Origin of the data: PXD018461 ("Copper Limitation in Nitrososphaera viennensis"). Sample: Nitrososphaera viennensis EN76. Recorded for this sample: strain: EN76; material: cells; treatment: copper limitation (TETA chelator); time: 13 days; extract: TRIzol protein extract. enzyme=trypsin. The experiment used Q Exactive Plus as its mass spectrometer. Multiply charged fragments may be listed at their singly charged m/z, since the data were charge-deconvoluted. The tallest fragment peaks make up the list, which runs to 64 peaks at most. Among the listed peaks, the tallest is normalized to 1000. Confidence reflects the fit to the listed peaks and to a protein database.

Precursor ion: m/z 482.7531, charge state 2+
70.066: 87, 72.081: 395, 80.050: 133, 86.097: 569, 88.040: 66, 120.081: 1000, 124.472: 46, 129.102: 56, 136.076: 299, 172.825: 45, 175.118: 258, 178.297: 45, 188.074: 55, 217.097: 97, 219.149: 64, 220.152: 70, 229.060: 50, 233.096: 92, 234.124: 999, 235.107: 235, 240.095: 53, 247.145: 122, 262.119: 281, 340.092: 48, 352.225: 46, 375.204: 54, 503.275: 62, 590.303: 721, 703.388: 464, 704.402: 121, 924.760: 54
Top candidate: NFISAWAR, probability 99%
Chemical formula: C45H65N13O11 | Share of listed intensity explained: 66% | Cleavages seen: 4 of 7 | Protein match: non-specific serine/threonine protein kinase (NVIE_017380, A0A060HLA8) | Measured neutral mass: 963.492 Da | Order not fixed by the main ion series: N1-F2, A5-A7
Fragment annotation:
m/z 120.081: F immonium
m/z 234.124: a2
m/z 590.303: y5
m/z 86.097: L/I immonium
m/z 703.388: y6
m/z 262.119: b2
m/z 175.118: y1
m/z 503.275: y4
m/z 375.204: b3